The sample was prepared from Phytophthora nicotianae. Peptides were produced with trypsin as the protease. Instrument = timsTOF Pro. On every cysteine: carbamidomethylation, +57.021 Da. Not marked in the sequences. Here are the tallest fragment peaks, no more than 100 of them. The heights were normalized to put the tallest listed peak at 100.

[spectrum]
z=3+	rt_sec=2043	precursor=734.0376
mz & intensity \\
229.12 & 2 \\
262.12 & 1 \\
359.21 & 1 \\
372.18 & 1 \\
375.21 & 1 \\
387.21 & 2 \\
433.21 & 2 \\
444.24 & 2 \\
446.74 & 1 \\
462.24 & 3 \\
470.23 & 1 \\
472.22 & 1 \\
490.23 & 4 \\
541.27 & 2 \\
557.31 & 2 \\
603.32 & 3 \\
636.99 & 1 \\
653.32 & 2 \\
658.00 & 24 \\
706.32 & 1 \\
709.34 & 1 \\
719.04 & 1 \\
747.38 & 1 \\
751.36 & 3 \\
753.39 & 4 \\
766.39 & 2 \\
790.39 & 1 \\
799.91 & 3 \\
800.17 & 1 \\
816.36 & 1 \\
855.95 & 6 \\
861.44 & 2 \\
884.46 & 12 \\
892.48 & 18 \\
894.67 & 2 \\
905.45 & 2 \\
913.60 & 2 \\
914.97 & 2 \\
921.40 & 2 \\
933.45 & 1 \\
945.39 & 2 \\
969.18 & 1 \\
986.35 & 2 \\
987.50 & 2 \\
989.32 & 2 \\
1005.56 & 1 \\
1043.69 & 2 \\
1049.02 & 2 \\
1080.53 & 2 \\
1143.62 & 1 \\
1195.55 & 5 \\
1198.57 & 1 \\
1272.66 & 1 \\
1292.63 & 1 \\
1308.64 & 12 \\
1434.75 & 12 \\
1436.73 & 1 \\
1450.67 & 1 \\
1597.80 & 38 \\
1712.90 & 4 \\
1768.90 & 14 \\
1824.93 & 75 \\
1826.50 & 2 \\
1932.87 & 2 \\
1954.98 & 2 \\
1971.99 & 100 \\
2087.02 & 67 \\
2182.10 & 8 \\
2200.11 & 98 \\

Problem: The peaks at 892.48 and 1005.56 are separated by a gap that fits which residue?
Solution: It works out to 113.08, which fits leucine or isoleucine (L/I) (residue mass 113.08).

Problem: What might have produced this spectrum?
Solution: IDFGGIYYEHLPSGELYVK (near certain)

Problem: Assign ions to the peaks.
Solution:
b2: 229.12
internal FGG: 262.12
internal FGGI: 375.21
b4: 433.21
y8(2+): 446.74
a5: 462.24
b5-18: 472.22
b5: 490.23
b6: 603.32
y17(3+): 658.00
b7: 766.39
y13-18(2+): 790.39
y14(2+): 855.95
y15(2+): 884.46
y8: 892.48
y9: 1005.56
b10: 1195.55
b11: 1308.64
y12: 1434.75
y13: 1597.80
y16: 1824.93
y17-17: 1954.98
y17: 1971.99
y18: 2087.02
prec: 2200.11